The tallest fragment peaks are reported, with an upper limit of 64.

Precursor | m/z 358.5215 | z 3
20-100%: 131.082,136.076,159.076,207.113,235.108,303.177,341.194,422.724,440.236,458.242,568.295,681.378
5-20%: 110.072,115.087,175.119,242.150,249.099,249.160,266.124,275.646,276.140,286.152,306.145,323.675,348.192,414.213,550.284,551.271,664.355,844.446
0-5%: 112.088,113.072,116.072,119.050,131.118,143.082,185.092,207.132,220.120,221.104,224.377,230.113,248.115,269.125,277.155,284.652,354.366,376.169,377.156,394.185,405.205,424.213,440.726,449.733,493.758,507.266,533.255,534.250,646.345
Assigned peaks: 131.082 [a2], 136.076 [immonium Y], 568.295 [y4], 681.378 [y5], 440.236 [y3], 207.113 [internal AY-28], 159.076 [b2], 235.108 [internal AY], 303.177 [y2], 458.242 [y7^2], 422.724 [y6^2], 341.194 [y5^2], 249.160 [internal YL-28], 175.119 [y1], 551.271 [y4-17], 844.446 [y6], 664.355 [y5-17], 110.072 [immonium H], 550.284 [y4-18], 306.145 [internal AAY], 348.192 [internal AYL], 115.087 [internal AA-28], 276.140 [y4-17^2], 266.124 [internal QH], 242.150 [internal LQ], 414.213 [y6-17^2], 286.152 [y2-17], 277.155 [internal YL], 230.113 [b3], 449.733 [y7-17^2], 143.082 [internal AA], 284.652 [y4^2], 394.185 [internal QHQ], 507.266 [internal LQHQ], 493.758 [y8^2], 112.088 [immonium R-17]
Candidate sequences:
1. SAAYLQHQR	99%
Mods: none; Calculated monoisotopic mass: 1072.5414 Da; Bonds covered: 8 of 8; Species: Homo sapiens; Stretches of unproven order: none

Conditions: Organism(s): Homo sapiens. Digestion protease: trypsin. Fragmentation was carried out by HCD.